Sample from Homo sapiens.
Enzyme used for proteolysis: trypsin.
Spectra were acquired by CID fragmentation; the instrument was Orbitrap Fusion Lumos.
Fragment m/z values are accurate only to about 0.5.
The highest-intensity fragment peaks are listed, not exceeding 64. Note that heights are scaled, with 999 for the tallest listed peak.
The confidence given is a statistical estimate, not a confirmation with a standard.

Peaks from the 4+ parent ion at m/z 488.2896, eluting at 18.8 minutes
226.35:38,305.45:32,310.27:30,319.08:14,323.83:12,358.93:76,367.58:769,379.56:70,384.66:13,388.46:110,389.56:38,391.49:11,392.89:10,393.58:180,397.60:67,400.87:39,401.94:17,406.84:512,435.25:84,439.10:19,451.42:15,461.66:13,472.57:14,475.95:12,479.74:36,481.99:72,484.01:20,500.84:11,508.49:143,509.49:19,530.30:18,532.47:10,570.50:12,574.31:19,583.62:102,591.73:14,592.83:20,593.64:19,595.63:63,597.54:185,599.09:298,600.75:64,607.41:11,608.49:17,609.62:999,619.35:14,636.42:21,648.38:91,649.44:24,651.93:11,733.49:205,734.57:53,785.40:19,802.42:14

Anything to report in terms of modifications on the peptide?
Yes - a TMTpro tag on the N-terminus, a TMTpro tag on K7 and a TMTpro tag on K11.

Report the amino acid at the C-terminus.
K, lysine.

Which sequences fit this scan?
{"[TMTpro]-GGGGDHK[TMTpro]PQGK[TMTpro]": "high, 99%"}

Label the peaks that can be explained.
y1^2 226.35, y4^2 367.58, b6^2 393.58, b7^3 406.84, y6^3 435.25, y2 508.49, y2 isotope 509.49, y5^2 583.62, b7^2 609.62, y3 636.42, b5 648.38, b5 isotope 649.44, y4 733.49, y4 isotope 734.57

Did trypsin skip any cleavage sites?
Zero missed sites.